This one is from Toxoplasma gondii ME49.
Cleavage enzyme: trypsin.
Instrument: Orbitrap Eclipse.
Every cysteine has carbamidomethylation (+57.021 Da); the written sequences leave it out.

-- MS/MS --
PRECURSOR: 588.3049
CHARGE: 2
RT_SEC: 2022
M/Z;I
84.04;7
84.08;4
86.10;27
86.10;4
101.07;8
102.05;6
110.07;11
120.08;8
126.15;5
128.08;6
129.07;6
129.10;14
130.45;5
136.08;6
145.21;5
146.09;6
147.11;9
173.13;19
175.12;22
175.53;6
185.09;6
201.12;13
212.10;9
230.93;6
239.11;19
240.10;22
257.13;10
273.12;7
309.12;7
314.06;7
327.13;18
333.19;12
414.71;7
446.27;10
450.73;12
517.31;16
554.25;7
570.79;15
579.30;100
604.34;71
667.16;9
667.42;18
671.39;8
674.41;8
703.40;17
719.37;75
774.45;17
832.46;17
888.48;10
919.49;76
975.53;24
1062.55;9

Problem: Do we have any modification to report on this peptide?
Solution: Modifications to report: none.

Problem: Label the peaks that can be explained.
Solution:
| m/z | ion |
|---|---|
| 175.12 | y1 |
| 333.19 | y3 |
| 446.27 | y4 |
| 517.31 | y5 |
| 604.34 | y6 |
| 719.37 | y7 |
| 832.46 | y8 |
| 919.49 | y9 |
| 257.13 | b2 |
| 239.11 | b2-H2O |
| 240.10 | b2-NH3 |
| 327.13 | b3-NH3 |
| 554.25 | b5-H2O |
| 101.07 | a1 |
| 579.30 | p-H2O^2 |
| 173.13 | internal-SL-CO |
| 201.12 | internal-SL |
| 84.04 | Q-NH3 immonium |
| 86.10 | L/I immonium |

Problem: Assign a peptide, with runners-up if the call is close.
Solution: QQSLDSALASR - 0.99